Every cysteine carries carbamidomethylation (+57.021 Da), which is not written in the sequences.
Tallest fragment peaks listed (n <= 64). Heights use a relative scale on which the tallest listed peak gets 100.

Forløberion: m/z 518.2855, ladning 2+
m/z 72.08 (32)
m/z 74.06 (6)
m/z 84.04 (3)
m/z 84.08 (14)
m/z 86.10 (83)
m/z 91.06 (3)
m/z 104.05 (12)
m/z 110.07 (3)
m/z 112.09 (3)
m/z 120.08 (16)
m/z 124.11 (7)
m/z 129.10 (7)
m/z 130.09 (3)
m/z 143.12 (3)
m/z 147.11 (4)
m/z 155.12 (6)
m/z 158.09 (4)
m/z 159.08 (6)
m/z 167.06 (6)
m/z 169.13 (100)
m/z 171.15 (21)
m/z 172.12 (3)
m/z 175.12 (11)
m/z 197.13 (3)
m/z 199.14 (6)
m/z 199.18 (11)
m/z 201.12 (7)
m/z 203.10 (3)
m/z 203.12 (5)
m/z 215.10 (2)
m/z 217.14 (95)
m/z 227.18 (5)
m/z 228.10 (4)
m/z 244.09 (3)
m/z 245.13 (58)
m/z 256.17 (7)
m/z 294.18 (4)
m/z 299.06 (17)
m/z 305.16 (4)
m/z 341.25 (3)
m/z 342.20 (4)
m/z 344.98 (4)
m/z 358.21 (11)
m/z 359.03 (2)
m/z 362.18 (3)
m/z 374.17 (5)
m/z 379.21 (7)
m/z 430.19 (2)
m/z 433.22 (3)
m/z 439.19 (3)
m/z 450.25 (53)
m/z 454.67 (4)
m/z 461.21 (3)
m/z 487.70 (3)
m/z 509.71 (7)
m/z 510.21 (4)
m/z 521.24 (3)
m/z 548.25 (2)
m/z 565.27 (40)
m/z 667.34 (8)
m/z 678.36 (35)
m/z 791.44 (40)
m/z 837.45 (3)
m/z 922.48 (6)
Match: LMLLDAGFR (high)
Formula: C47H78N12O12S; Monoisotopic mass: 1034.5583 Da; Matched intensity: 60%; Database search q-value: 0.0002; Source protein: Tumor necrosis factor ligand superfamily member 10 (A0A8C4H9Z6); Taxon: Dicentrarchus labrax; Measured neutral mass: 1034.556 Da
Marked peaks: 175.12 y1+, 379.21 y3+, 450.25 y4+, 565.27 y5+, 678.36 y6+, 791.44 y7+, 922.48 y8+, 245.13 b2+, 358.21 b3+, 158.09 y1-NH3+, 305.16 y2-NH3+, 362.18 y3-NH3+, 433.22 y4-NH3+, 548.25 y5-NH3+, 217.14 a2+, 199.18 LL-CO internal, 227.18 LL internal, 244.09 DAG internal, 342.20 LLD internal, 86.10 imm. L/I, 104.05 imm. M, 112.09 imm. R-NH3, 120.08 imm. F

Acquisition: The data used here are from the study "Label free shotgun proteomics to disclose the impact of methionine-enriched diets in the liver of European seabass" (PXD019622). Sample origin: Dicentrarchus labrax. Recorded for this sample: material: liver; time: 85 days of feeding. Digestion of the proteins employed trypsin. MS used: Q Exactive.